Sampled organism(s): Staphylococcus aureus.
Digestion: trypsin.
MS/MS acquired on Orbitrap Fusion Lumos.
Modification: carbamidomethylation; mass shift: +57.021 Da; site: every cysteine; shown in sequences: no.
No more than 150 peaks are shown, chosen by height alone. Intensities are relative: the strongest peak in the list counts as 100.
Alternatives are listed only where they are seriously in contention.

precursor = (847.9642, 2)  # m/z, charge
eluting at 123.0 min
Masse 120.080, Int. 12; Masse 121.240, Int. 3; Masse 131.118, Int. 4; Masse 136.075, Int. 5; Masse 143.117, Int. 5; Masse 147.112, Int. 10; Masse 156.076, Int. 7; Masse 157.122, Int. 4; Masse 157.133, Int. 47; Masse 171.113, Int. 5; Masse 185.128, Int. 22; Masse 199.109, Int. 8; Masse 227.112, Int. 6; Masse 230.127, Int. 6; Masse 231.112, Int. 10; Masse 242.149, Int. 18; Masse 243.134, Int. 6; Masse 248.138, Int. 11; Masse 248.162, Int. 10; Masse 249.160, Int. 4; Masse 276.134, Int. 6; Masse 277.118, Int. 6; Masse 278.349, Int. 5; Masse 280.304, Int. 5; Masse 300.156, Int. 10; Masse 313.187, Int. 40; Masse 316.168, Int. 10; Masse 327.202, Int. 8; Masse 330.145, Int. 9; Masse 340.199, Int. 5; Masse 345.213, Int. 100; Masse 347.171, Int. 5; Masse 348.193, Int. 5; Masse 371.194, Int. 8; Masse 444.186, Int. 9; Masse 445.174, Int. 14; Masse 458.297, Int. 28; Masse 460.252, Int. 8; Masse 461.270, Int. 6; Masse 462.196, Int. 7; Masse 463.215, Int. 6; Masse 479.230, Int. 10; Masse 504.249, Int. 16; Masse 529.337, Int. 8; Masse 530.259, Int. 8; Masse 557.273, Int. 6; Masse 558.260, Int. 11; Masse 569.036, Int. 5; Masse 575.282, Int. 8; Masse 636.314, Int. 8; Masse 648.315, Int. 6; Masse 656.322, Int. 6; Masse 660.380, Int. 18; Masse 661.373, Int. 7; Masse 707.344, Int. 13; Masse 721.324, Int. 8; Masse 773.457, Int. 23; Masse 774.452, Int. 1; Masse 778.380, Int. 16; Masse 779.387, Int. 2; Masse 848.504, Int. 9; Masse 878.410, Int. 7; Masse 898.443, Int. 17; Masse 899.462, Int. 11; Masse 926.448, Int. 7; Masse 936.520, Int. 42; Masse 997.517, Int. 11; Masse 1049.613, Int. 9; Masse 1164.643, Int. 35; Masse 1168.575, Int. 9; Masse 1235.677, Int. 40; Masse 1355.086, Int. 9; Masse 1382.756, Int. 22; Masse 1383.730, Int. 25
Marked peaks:
345.213: y3
157.133: a2
936.520: y8
313.187: b3
1235.677: y11
1164.643: y10
458.297: y4
773.457: y7
185.128: b2
1382.756: y12
660.380: y6
242.149: internal IQ
120.080: F immonium
248.138: internal QF-CO
479.230: internal YLMA
316.168: internal LMA
300.156: internal ADI
248.162: y2
147.112: y1
1049.613: y9
529.337: y5
199.109: internal PT
460.252: b4
327.202: y3-H2O
462.196: internal QFAD
276.134: internal QF
347.171: internal QFA
136.075: Y immonium
171.113: internal PT-CO
Suggested sequence: AIQFADIYLMALPTK - 99%
Calculated monoisotopic mass: 1693.9113 Da; Mass error: +1.5 ppm; Matched intensity: 62%; Protein match: Glycerol-3-phosphate dehydrogenase [NAD(P)+] (gpsA, P64190); Order not fixed by the main ion series: A1-I2